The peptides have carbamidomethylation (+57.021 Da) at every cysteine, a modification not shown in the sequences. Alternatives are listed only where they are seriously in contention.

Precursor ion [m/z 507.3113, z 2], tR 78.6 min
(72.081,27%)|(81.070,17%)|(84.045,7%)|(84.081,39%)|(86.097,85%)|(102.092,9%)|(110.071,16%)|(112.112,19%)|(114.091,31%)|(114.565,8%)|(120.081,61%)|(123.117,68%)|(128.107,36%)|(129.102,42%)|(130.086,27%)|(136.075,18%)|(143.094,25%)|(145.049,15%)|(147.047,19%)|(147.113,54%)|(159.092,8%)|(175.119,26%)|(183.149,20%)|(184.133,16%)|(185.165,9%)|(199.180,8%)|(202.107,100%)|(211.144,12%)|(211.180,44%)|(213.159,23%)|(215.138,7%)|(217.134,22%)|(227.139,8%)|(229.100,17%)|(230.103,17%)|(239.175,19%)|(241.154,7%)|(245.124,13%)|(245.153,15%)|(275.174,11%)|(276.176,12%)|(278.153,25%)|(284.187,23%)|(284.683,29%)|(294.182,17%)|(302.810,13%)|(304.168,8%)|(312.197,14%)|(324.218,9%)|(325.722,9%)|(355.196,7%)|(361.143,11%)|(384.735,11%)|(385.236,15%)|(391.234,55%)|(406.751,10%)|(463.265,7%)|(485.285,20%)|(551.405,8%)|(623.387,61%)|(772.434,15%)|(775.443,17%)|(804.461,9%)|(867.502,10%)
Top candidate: (+26)-VLIRDPFK [highly likely, 85%] / none of these [less likely, 15%]
Modified residues: an acetaldehyde adduct on the N-terminus
Theoretical neutral mass: 1012.6070 Da
From protein: Arsenite methyltransferase (As3mt, Q91WU5)
Residues: 342-349
Stretches of unproven order: V1-L2, I3-D5
Marked peaks: y1 at 147.113 | y2 at 294.182 | y3 at 391.234 | y6 at 775.443 | b2 at 239.175 | b5 at 623.387 | b5^2 at 312.197 | b7 at 867.502 | y1-H2O at 129.102 | y1-NH3 at 130.086 | a2 at 211.180 | V immonium at 72.081 | K-NH3 immonium at 84.081 | L/I immonium at 86.097 | F immonium at 120.081

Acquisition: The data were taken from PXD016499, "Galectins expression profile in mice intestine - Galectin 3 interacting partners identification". Sampled organism(s): Mus musculus. Sample conditions: strain: C57BL/6; material: jejunum enterocytes. The protease used was trypsin. These are HCD spectra.